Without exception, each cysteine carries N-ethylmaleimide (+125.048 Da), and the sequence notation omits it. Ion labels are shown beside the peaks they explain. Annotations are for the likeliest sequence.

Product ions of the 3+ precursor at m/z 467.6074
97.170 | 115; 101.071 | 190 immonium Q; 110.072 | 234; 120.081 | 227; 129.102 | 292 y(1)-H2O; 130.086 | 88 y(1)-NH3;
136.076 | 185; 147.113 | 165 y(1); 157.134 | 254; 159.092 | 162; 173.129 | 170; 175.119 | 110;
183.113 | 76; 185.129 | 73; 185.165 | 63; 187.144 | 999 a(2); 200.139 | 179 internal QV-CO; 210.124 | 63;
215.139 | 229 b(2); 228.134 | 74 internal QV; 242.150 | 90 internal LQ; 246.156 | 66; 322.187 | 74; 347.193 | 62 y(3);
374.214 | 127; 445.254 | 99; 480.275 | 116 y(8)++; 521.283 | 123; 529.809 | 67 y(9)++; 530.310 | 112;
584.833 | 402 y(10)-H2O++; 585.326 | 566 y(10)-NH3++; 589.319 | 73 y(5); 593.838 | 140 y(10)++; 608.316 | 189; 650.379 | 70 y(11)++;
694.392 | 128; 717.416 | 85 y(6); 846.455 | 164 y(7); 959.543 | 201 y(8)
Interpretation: TLQVIEKLEAEK
Confidence in the match: 90%
Elemental formula: C62H109N15O21; Calculated monoisotopic mass: 1399.7922 Da; Share of listed intensity explained: 62%; Bond coverage: 9 of 11; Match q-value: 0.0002; Protein: Leucine-rich PPR motif-containing protein, mitochondrial (bsf, Q9VJ86); Position in protein: 694-705; Organism: Drosophila melanogaster; Neutral mass: 1399.800 Da; Stretches of unproven order: L8-E9, A10-E11

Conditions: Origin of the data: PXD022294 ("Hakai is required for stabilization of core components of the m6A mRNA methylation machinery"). Taxon: Drosophila melanogaster. Experimental condition: strain: S2R+; material: cells; genotype: control knockdown (lacZ dsRNA). The sample was digested using trypsin. Note that the data were acquired on Q Exactive Plus with HCD fragmentation.